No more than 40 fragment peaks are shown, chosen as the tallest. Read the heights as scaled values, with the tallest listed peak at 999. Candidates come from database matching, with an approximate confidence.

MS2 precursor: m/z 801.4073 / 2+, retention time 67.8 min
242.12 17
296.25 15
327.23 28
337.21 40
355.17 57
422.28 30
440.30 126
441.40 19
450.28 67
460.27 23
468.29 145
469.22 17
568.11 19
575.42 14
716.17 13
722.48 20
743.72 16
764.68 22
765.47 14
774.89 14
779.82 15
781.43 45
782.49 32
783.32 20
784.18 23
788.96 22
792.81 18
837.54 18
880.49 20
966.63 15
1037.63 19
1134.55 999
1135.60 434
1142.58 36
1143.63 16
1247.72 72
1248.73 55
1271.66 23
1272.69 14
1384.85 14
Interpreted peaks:
1134.55 y10
1135.60 y10 isotope
468.29 b5
440.30 a5
1247.72 y11
450.28 b5-H2O
355.17 b4
1248.73 y11 isotope
337.21 b4-H2O
1142.58 b11
327.23 a4
1271.66 b12
460.27 y4
722.48 y6
880.49 b9
242.12 b3
469.22 b5 isotope
1143.63 b11 isotope
1272.69 b12 isotope
Potential peptides:
1. PGSLLPAEDFDEIAK, very high, 99%
Formula: C72H112N16O25
Theoretical neutral mass: 1600.7985 Da
Intensity explained: 84%
Cleavages seen: 6 of 14
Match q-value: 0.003
Protein match: Pyruvate carboxylase (cfiA_1, A0A381KMU2)
Location: 272-286
Observed mass: 1600.800 Da
Stretches of unproven order: P1-S3, P6-D9, F10-D11, I13-K15

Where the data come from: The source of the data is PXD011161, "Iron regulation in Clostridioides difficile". Origin (species): Clostridioides difficile 050-P50-2011. Digestion was done with trypsin. Measured on LTQ Orbitrap Elite (CID). Fragment tolerance: 0.5 m/z.